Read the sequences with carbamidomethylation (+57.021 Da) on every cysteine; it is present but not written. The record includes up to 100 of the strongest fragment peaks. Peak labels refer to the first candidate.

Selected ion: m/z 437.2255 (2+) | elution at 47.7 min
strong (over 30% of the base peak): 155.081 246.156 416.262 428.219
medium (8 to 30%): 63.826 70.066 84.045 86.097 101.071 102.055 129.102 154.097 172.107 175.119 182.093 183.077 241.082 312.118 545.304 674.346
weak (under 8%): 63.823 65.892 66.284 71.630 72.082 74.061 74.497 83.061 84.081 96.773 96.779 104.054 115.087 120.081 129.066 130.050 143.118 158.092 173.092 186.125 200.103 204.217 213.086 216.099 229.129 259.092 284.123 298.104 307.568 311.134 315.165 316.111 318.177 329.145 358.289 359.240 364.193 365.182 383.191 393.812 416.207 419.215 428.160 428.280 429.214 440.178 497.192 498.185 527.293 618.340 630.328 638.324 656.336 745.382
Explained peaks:
- 84.045: imm. E-H2O
- 86.097: imm. L/I
- 101.071: a1
- 102.055: imm. E
- 158.092: y1-NH3
- 172.107: a2
- 175.119: y1
- 182.093: b2-H2O
- 183.077: b2-NH3
- 200.103: b2
- 229.129: y2-NH3
- 241.082: internal EE-H2O
- 246.156: y2
- 259.092: internal EE
- 298.104: internal EEG-H2O
- 311.134: b3-H2O
- 312.118: b3-NH3
- 316.111: internal EEG
- 329.145: b3
- 359.240: y3
- 364.193: y7-H2O++
- 416.262: y4
- 428.219: parent-H2O++
- 440.178: b4-H2O
- 498.185: b5-NH3
- 527.293: y5-H2O
- 545.304: y5
- 656.336: y6-H2O
- 674.346: y6
- 745.382: y7
Top hit: QAEEGIAR
Est. probability: 99%
Calculated mass: 872.4352 Da; Explained intensity: 73%; Bond coverage: 7 of 7; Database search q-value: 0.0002

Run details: The digest was prepared with trypsin. Spectra were acquired by HCD fragmentation; the instrument was Q Exactive.